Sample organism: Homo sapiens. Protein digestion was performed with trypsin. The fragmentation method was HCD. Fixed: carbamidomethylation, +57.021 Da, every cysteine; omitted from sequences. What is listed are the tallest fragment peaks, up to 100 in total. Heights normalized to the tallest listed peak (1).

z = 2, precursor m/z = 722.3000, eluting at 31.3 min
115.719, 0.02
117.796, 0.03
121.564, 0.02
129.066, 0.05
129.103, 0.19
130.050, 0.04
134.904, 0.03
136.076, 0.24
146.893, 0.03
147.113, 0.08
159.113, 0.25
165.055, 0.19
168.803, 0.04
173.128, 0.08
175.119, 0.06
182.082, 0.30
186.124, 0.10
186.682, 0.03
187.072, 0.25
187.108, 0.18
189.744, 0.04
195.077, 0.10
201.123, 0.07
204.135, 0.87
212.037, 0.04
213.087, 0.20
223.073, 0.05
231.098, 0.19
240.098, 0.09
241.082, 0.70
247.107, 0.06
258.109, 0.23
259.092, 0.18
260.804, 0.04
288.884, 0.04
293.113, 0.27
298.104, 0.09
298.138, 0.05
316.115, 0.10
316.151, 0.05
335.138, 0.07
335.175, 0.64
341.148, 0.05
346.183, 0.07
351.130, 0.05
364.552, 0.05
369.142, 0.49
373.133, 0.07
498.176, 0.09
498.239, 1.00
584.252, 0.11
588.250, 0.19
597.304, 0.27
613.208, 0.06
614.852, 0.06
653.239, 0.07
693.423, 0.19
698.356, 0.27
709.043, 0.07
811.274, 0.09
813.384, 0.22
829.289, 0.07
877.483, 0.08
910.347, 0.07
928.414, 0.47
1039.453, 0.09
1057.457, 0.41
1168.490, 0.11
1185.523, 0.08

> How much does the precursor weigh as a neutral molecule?
1442.585 Da, where the mass equals 2 times (m/z − 1.00728).

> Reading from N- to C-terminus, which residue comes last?
Lysine (K)

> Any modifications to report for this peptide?
Reportable modification: yes; deamidation on Q4.

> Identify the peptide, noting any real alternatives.
EEQQ(deam)DDTVYMGK (very high)

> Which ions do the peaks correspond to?
129.103 -> y1-H2O, 136.076 -> imm(Y), 147.113 -> y1, 173.128 -> TV-CO internal, 186.124 -> y2-H2O, 187.108 -> y2-NH3, 201.123 -> TV internal, 204.135 -> y2, 231.098 -> a2, 240.098 -> EQ-H2O internal, 241.082 -> b2-H2O, 258.109 -> EQ internal, 259.092 -> b2, 298.138 -> DTV-H2O internal, 316.151 -> DTV internal, 335.175 -> y3, 369.142 -> b3-H2O, 373.133 -> QQ(deam)D internal, 498.176 -> b4-H2O, 498.239 -> y4, 584.252 -> y10-H2O++, 597.304 -> y5, 613.208 -> b5-H2O, 698.356 -> y6, 813.384 -> y7, 829.289 -> b7-H2O, 928.414 -> y8, 1039.453 -> y9-H2O, 1057.457 -> y9, 1168.490 -> y10-NH3, 1185.523 -> y10

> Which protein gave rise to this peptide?
Dynactin subunit 1 (DCTN1, Q14203), residues 1236 to 1247.

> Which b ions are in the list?
b2.